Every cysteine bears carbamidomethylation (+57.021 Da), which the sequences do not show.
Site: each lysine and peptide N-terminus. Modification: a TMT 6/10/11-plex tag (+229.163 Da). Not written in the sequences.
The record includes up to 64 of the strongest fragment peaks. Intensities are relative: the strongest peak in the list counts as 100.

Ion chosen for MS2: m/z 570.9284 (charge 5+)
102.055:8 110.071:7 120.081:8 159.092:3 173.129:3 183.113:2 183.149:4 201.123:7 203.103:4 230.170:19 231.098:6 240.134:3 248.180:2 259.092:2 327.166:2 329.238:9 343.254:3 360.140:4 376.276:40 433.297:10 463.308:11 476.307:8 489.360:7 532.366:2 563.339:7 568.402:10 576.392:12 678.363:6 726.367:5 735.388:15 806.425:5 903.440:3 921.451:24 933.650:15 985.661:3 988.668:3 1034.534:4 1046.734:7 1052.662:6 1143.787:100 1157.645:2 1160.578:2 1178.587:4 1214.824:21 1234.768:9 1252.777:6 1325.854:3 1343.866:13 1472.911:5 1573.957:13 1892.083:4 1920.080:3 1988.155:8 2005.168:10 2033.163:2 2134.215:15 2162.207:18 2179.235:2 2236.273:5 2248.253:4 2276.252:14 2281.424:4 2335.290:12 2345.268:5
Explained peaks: y1 = 376.276, y2 = 463.308, y3 = 576.392, y4 = 933.650, y5 = 1046.734, y6 = 1143.787, y7 = 1214.824, y8 = 1343.866, y9 = 1472.911, y10 = 1573.957, b1 = 329.238, b2 = 476.307, b3 = 563.339, b4 = 678.363, b5 = 735.388, b6 = 806.425, b7 = 921.451, b8 = 1034.534, b10 = 1178.587, y8-H2O = 1325.854, b7-H2O = 903.440, b10-H2O = 1160.578, internal-LS-CO = 173.129, internal-LS-H2O = 183.113, internal-LS = 201.123, internal-TE-CO = 203.103, internal-TE = 231.098, internal-EE = 259.092, internal-TEE = 360.140, internal-PLK = 568.402, E immonium = 102.055, F immonium = 120.081, whole tag = 230.170
Candidate: VFSN(+0.98)GADLSGVTEEAPLKLSK
P(correct): 0.99
Could also be: none in contention
Modified residues: deamidation on N4
Monoisotopic mass: 2849.5995 Da
Matched intensity: 69%
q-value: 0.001
Neutral mass: 2849.606 Da

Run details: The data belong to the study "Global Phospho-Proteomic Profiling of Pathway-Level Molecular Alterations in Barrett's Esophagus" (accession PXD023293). The sample is from Homo sapiens. Sample conditions: material: esophageal biopsy; multiplexed: Barrett's esophagus, paired adjacent normal and non-Barrett's control biopsies. Cleaved with trypsin. Tandem mass spectra were obtained on Q Exactive HF-X. Fragment m/z values are singly charged equivalents where a charge could be assigned, and as recorded otherwise.